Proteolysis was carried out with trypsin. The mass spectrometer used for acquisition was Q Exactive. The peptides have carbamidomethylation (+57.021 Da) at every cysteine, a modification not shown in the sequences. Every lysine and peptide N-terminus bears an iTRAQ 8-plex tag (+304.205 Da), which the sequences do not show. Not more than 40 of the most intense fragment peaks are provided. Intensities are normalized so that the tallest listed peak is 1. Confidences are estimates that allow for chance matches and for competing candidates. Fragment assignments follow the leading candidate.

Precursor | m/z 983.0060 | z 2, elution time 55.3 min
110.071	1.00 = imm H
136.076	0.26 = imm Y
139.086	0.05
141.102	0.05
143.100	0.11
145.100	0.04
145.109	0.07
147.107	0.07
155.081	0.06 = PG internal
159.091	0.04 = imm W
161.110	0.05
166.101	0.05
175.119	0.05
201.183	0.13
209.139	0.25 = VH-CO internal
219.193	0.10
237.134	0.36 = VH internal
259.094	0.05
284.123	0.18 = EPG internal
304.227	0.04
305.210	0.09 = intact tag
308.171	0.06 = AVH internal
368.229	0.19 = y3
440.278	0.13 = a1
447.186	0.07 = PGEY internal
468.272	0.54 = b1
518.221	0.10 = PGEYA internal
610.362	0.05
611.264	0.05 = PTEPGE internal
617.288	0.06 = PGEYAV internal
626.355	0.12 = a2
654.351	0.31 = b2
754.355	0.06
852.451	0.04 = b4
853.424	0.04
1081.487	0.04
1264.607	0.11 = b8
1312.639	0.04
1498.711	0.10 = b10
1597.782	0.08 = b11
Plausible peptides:
1. YWPTEPGEYAVHVI, 0.60
Observed mass: 1963.997 Da